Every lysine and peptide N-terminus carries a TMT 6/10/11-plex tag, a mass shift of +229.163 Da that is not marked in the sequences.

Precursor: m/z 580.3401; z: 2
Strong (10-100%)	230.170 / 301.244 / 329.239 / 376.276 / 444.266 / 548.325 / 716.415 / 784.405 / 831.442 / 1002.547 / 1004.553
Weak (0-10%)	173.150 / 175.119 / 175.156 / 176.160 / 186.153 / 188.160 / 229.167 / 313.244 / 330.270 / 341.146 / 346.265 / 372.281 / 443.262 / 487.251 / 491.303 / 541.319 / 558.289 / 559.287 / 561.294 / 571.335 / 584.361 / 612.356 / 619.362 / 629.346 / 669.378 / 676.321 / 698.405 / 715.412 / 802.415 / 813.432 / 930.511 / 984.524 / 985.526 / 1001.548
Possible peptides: {"VDPAGDK": 0.99}
Chemical formula: C45[13C]8H88N10[15N]2O16 | Error: +0.5 ppm | Protein's organism: Drosophila melanogaster | Neutral mass: 1158.666 Da | Residues the ladder does not order: none
Marked peaks: 376.276 is y(1) +K | 491.303 is y(2) +D | 548.325 is y(3) +G | 619.362 is y(4) +A | 716.415 is y(5) +P | 831.442 is y(6) +D | 329.239 is b(1) +V | 444.266 is b(2) +D | 541.319 is b(3) +P | 612.356 is b(4) +A | 669.378 is b(5) +G | 784.405 is b(6) +D | 698.405 is y(5)-H2O | 813.432 is y(6)-H2O | 301.244 is a(1) | 584.361 is a(4) | 571.335 is precursor-H2O 2+ | 341.146 is int. DPAG | 230.170 is tag ion

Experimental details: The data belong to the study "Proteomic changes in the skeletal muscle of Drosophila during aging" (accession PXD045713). Sample: Drosophila melanogaster. The study asks how the skeletal muscle proteome of Drosophila changes with age, as part of work on the ubiquitin-conjugating enzyme UBE2D/eff in proteostasis. Thoraces from young (1-week) and old (8-week) male w1118 flies (5 biological replicates each) were TMT-labelled, pooled and fractionated, so every run holds all samples. Recorded for this sample: run type: fraction series; strain: w1118; material: thorax (skeletal muscle), male; mixed conditions: age 1 week and 8 weeks; fraction: 7. The proteins had been digested by trypsin. The instrument was Orbitrap Fusion, and the fragmentation method was HCD.